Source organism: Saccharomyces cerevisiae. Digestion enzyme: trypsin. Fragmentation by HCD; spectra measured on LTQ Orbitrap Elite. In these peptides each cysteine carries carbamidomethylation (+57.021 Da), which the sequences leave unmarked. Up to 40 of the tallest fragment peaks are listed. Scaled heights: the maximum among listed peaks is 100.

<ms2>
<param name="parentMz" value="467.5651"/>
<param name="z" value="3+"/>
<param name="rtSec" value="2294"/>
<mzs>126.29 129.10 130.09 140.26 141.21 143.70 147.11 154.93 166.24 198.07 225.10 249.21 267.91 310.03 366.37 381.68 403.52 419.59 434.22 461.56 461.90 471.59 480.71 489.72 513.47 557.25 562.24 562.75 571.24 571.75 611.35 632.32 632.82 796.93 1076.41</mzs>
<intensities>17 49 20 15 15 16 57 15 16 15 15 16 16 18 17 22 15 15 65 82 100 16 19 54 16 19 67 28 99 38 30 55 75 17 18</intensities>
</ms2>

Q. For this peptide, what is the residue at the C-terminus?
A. Lysine, symbol K.

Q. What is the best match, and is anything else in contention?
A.
  HSAK[+100.0160]EHSTYLK, probability 98%

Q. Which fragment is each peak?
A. y1-H2O = 129.10, y1-NH3 = 130.09, y1 = 147.11, b2 = 225.10, p-H2O+++ = 461.56, p-NH3+++ = 461.90, b8-H2O++ = 480.71, b8++ = 489.72, b9-H2O++ = 562.24, b9-NH3++ = 562.75, b9++ = 571.24, y5 = 611.35, y10++ = 632.32, y10++ isotope = 632.82

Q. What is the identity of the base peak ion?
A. You are looking at p-NH3+++ at m/z 461.90, which corresponds to the whole peptide after loss of ammonia.

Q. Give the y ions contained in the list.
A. y1, y5 and y10.

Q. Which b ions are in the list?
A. b2, b8 and b9.